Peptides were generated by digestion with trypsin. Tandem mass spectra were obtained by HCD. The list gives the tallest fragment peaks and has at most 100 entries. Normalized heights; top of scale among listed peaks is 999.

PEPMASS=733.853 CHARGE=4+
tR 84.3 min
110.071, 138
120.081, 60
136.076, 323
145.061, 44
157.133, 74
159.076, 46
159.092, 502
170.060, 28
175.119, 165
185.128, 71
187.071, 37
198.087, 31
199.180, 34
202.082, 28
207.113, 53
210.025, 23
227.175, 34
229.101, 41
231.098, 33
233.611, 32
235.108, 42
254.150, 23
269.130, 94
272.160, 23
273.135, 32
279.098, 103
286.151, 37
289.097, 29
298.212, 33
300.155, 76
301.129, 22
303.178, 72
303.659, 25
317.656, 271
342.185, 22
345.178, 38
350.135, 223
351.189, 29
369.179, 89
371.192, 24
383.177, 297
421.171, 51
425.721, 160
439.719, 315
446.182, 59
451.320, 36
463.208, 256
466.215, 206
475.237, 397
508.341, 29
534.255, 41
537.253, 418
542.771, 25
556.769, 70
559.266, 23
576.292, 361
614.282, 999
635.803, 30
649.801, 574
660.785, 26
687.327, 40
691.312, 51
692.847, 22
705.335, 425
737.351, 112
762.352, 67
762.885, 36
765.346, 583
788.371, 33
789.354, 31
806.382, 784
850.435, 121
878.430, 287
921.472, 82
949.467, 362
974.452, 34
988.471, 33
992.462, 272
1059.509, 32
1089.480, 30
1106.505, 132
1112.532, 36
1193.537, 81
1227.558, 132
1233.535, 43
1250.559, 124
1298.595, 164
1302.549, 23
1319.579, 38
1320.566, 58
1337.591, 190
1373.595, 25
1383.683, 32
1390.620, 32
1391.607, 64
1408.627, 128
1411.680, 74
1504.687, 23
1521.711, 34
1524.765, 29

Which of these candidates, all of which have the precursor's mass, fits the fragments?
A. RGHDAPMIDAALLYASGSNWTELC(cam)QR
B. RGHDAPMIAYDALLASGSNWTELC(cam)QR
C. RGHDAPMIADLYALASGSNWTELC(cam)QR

Best fit: B
Matched b and y ions per candidate: 24 for A, 34 for B and 28 for C.

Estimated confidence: almost certain, 99%
Annotated peaks:
y1 175.12
y2 303.18
y3 463.21
y4 576.29
y5 705.34
y6 806.38
y7 992.46
y8 1106.51
y9 1193.54
y10 1250.56
y11 1337.59
y12 1408.63
y13 1521.71
b3 351.19
b4 466.22
b4^2+ 233.61
b5 537.25
b5^2+ 269.13
b6^2+ 317.66
b7 765.35
b7^2+ 383.18
b8 878.43
b8^2+ 439.72
b9 949.47
b9^2+ 475.24
b10 1112.53
b10^2+ 556.77
b11 1227.56
b11^2+ 614.28
b12 1298.60
b12^2+ 649.80
b13 1411.68
b14 1524.77
b14^2+ 762.89
y2-NH3 286.15
y3-NH3 446.18
y4-NH3 559.27
y5-H2O 687.33
y6-H2O 788.37
y6-NH3 789.35
y7-H2O 974.45
y8-NH3 1089.48
y10-NH3 1233.54
y11-H2O 1319.58
y11-NH3 1320.57
y11-NH3^2+ 660.79
y12-H2O 1390.62
y12-NH3 1391.61
y13-NH3 1504.69
a7 737.35
a8 850.44
a9 921.47
a13 1383.68
SG internal 145.06
IA-CO internal 157.13
AS internal 159.08
IA internal 185.13
DA internal 187.07
LL-CO internal 199.18
SN internal 202.08
AY-CO internal 207.11
LL internal 227.18
PM internal 229.10
TE internal 231.10
AY internal 235.11
LAS-H2O internal 254.15
LAS internal 272.16
NW-CO internal 273.14
YD internal 279.10
C(cam)Q internal 289.10
ALL internal 298.21
DAL internal 300.16
NW internal 301.13
PMI internal 342.19
AYD internal 350.14
AYDA internal 421.17
PMIAYD internal 691.31
H immonium 110.07
Y immonium 136.08
W immonium 159.09